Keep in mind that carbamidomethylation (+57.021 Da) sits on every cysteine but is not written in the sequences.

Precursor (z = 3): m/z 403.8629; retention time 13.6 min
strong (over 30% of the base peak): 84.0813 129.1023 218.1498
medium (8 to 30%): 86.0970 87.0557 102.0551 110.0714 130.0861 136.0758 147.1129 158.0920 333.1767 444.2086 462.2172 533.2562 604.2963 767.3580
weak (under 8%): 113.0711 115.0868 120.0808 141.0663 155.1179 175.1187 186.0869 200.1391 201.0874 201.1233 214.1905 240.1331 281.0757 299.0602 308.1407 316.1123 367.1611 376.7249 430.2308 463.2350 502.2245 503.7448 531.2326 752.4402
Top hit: NAEKYAAEDAK, probability 99%
Chemical formula: C51H80N14O20; Mass error: -0.4 ppm; Matched intensity: 77%; Backbone bonds with an ion: 8 of 10; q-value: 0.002; Precursor neutral mass: 1208.567 Da
Peak identities:
- 147.1129: y1
- 218.1498: y2
- 333.1767: y3
- 462.2172: y4
- 533.2562: y5
- 604.2963: y6
- 767.3580: y7
- 186.0869: b2
- 129.1023: y1-H2O
- 130.0861: y1-NH3
- 200.1391: y2-H2O
- 201.1233: y2-NH3
- 444.2086: y4-H2O
- 503.7448: y9-H2O++
- 87.0557: a1
- 158.0920: a2
- 316.1123: int AED
- 84.0813: imm K-NH3
- 102.0551: imm E
- 136.0758: imm Y

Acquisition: Organism: Dreissena polymorpha. The protease used was trypsin. Recorded on Q Exactive.